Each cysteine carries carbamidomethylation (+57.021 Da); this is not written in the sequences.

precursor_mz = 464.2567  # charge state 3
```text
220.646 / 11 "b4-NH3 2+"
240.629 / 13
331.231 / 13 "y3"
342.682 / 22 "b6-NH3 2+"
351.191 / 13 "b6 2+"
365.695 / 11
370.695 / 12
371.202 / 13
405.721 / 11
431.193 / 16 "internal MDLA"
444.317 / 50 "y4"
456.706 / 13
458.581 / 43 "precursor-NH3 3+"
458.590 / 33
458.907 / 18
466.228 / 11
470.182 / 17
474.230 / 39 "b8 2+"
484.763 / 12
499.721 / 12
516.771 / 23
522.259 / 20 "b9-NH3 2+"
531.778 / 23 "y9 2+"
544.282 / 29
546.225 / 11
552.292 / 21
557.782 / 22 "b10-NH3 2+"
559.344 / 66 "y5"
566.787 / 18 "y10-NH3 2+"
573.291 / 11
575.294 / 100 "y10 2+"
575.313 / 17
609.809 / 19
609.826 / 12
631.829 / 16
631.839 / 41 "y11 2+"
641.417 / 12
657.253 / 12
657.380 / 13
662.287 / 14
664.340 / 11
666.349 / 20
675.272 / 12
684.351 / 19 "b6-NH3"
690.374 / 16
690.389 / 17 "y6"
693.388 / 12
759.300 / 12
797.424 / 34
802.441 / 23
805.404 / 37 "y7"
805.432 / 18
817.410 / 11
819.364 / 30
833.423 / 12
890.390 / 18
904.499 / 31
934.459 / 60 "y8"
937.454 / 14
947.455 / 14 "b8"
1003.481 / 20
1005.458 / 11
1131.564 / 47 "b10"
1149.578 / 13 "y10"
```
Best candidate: KISKEDMDLAIK
Certainty: 99%
Other possibilities: -
Mods: none
Elemental formula: C60H107N15O20S
Precursor error: -3.9 ppm
Explained intensity: 51%
Bonds covered: 10 of 11
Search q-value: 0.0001
Stretches of unproven order: I11-K12

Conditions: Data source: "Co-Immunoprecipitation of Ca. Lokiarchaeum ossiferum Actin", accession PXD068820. Species of origin: Candidatus Lokiarchaeum ossiferum. The sample: material: formaldehyde-crosslinked cell lysate; treatment: anti-Lokiactin antibody pull-down; extract: immunoprecipitation, on-bead digest. Proteolysis: trypsin. The data come from timsTOF HT.